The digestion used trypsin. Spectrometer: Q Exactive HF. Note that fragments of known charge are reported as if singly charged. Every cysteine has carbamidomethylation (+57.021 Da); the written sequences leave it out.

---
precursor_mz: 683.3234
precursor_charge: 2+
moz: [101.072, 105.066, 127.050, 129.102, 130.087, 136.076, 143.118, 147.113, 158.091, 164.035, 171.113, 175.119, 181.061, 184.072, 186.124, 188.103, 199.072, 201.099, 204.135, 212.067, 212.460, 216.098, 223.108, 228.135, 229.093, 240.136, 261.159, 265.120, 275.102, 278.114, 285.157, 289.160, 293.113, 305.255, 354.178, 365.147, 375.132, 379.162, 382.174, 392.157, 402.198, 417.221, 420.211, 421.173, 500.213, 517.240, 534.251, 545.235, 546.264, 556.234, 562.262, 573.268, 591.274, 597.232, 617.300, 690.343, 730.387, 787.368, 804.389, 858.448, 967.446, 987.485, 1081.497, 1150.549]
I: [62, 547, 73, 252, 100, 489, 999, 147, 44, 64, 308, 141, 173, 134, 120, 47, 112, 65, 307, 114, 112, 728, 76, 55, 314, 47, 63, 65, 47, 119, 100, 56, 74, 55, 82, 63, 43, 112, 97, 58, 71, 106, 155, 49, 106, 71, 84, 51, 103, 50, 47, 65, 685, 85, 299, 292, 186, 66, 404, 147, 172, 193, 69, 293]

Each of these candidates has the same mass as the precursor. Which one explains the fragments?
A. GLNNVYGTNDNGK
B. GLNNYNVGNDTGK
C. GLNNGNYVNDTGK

B, peptide GLNNYNVGNDTGK.

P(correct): 99%
Assignments: 147.11 is y1+, 204.14 is y2+, 420.21 is y4+, 534.25 is y5+, 591.27 is y6+, 690.34 is y7+, 804.39 is y8+, 967.45 is y9+, 1081.50 is y10+, 171.11 is b2+, 285.16 is b3+, 562.26 is b5+, 129.10 is y1-H2O+, 130.09 is y1-NH3+, 186.12 is y2-H2O+, 402.20 is y4-H2O+, 573.27 is y6-H2O+, 787.37 is y8-NH3+, 382.17 is b4-NH3+, 545.24 is b5-NH3+, 143.12 is a2+, 201.10 is int NN-CO, 228.14 is int LN, 229.09 is int NN, 278.11 is int NY, 392.16 is int NNY, 136.08 is Imm-Y